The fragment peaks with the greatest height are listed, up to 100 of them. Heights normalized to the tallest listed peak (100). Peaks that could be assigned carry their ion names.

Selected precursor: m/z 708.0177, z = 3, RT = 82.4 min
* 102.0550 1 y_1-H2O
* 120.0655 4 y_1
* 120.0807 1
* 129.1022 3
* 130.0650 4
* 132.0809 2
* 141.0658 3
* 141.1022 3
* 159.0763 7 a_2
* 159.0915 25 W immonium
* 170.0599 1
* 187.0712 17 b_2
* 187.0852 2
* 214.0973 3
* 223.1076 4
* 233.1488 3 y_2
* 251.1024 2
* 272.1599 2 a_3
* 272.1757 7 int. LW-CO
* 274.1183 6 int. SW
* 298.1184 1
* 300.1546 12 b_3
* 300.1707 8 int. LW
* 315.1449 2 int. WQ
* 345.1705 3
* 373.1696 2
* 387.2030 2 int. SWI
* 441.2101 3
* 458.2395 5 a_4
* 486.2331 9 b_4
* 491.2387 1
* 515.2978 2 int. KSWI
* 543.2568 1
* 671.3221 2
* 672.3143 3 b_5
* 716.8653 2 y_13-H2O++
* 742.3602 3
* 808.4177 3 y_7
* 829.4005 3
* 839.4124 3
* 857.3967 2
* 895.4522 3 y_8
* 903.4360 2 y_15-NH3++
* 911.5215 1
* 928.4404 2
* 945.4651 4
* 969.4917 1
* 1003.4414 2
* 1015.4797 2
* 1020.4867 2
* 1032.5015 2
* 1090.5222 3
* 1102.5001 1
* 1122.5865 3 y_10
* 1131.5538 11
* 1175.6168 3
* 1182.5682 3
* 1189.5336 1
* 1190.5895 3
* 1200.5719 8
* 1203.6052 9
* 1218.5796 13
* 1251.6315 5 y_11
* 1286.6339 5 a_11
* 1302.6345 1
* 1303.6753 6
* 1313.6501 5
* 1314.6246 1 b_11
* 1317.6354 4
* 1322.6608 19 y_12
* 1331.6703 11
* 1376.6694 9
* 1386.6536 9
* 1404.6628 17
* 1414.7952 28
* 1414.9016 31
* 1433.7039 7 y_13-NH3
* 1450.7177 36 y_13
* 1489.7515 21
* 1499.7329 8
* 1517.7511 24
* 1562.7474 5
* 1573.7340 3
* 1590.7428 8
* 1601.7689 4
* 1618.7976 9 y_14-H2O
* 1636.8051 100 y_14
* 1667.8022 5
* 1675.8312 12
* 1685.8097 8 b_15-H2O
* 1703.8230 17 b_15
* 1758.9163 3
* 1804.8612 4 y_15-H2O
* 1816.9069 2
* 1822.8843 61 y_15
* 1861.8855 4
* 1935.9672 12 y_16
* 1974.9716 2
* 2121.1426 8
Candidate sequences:
- GELWWQAERASSSKSWIT, 0.99
Modified residues: none
Formula: C96H140N26O29
Calculated monoisotopic mass: 2121.0280 Da
Protein match: T-cell surface glycoprotein CD4 (CD4, P01730)
Location: 236-253
Organism: Homo sapiens
Observed mass: 2121.031 Da
Order not fixed by the main ion series: G1-E2, R9-A10, S12-S15

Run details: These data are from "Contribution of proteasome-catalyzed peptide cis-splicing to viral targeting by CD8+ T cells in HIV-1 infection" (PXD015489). Sample organism: Homo sapiens. Experimental condition: strain: CD4.221 HLA-C*03:03 transfectant; material: B cell line cells; treatment: HIV-1 NL4-3 infection; extract: HLA class I-bound peptides (W6/32 immunoprecipitation). These are peptides measured without any protease digest. Note that the instrument was Orbitrap Fusion Lumos.